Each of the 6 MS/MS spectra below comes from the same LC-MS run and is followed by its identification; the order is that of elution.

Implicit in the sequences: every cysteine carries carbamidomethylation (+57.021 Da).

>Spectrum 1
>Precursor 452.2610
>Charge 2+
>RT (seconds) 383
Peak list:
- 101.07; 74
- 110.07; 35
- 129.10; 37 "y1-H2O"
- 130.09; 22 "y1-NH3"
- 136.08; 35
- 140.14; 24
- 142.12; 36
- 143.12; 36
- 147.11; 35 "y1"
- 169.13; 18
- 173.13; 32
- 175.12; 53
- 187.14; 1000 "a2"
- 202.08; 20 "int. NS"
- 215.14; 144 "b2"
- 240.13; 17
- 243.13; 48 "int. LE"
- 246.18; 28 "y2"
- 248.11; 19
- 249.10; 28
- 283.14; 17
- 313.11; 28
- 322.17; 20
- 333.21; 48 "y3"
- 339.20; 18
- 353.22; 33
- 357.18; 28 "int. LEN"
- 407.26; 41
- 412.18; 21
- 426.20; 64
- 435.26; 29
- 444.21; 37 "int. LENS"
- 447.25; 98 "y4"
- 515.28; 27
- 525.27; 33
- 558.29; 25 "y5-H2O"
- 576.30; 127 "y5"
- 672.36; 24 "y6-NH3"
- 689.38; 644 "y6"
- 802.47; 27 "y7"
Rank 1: TILENSVK (confidence 0.99)
Matched intensity: 76%

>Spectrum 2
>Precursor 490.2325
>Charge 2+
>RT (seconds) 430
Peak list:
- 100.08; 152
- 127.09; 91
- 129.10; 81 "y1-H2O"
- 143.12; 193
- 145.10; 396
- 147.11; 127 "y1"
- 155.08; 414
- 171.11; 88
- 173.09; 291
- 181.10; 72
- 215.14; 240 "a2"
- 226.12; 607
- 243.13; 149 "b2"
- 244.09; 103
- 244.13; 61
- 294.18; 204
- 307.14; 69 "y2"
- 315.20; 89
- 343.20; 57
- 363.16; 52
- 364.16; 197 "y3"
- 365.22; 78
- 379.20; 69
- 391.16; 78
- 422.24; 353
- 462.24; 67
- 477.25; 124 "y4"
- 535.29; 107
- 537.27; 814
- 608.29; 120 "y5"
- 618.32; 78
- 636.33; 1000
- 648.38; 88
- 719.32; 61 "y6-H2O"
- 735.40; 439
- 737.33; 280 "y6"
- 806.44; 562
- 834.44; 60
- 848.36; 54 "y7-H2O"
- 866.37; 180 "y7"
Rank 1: LEEMLGCK (confidence 0.99)
Matched intensity: 20%

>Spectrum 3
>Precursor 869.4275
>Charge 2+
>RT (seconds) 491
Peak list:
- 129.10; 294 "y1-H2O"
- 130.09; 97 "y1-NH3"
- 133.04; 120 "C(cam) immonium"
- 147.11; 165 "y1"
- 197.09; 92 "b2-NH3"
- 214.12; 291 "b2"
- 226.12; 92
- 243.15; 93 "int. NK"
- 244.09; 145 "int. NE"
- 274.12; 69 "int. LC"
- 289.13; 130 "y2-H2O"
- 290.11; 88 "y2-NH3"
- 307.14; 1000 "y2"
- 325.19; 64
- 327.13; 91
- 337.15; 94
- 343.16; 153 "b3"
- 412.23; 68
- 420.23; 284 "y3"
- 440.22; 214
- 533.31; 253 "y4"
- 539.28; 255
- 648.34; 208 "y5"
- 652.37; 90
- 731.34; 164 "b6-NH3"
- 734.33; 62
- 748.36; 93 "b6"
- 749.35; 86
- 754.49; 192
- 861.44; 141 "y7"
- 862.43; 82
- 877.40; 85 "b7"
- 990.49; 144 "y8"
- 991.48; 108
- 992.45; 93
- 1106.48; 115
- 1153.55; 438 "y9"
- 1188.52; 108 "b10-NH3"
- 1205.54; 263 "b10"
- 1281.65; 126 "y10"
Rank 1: VNENKYENVDLLCK (confidence 0.99)
Matched intensity: 75%

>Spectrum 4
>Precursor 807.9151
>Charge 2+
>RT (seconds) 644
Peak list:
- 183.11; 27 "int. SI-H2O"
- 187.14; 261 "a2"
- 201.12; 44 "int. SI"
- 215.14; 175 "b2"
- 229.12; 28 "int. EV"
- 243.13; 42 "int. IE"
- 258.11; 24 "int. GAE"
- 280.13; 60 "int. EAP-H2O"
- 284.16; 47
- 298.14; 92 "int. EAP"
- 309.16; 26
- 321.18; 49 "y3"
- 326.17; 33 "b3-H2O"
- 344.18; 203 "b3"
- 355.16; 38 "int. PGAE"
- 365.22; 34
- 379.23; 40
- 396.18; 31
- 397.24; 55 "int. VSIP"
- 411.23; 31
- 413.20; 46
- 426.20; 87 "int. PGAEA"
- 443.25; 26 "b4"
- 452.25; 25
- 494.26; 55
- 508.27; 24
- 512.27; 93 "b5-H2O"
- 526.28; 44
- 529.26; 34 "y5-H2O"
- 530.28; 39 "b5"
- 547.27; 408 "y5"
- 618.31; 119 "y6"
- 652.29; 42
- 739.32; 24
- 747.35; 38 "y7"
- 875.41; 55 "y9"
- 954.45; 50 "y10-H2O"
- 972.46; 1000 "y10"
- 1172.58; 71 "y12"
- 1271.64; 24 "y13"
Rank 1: TIEVSIPGAEAPESSK (confidence 0.99)
Matched intensity: 87%

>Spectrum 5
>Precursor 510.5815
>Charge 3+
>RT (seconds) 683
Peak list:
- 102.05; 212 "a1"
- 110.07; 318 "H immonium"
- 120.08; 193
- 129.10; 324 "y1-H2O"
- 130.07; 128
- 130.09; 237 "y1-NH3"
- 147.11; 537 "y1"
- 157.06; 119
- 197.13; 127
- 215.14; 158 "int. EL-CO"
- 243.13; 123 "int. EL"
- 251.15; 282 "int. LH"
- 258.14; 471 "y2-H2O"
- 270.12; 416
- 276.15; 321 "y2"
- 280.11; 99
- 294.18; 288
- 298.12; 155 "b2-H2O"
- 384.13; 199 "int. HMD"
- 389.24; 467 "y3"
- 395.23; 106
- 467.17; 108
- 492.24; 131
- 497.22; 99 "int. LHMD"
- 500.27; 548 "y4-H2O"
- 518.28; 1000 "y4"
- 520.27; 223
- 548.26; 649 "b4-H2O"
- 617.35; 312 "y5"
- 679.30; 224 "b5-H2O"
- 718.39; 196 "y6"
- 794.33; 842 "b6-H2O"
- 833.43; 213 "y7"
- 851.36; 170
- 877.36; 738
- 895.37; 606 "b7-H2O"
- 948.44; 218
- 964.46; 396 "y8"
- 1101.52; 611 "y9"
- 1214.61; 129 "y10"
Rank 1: EWLHMDTVELEK (confidence 0.99)
Matched intensity: 76%

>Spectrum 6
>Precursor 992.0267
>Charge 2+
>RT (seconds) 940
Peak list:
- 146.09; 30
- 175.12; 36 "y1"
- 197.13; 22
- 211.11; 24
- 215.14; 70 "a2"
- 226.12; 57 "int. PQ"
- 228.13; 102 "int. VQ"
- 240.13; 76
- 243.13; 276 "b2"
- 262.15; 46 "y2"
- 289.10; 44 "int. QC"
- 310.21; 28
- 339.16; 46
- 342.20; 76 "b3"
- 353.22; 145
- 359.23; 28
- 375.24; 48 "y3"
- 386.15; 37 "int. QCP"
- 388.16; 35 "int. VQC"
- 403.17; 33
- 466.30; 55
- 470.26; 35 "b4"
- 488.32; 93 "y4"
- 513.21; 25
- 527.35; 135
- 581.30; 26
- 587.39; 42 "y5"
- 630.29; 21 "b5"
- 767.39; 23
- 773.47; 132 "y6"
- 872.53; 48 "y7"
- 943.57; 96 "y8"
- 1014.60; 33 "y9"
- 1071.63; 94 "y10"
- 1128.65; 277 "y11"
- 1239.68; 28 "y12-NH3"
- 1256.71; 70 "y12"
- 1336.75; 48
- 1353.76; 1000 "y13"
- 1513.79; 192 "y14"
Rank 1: LEVQCPQGGAAVWVLLSR (confidence 0.99)
Matched intensity: 80%

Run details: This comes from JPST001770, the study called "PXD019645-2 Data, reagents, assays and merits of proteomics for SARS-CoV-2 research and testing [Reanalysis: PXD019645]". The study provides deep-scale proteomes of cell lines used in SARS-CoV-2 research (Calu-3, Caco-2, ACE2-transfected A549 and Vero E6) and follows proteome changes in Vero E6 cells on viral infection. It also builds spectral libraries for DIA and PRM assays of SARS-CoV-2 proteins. The proteins were cleaved with trypsin. Instrument | Orbitrap Fusion Lumos.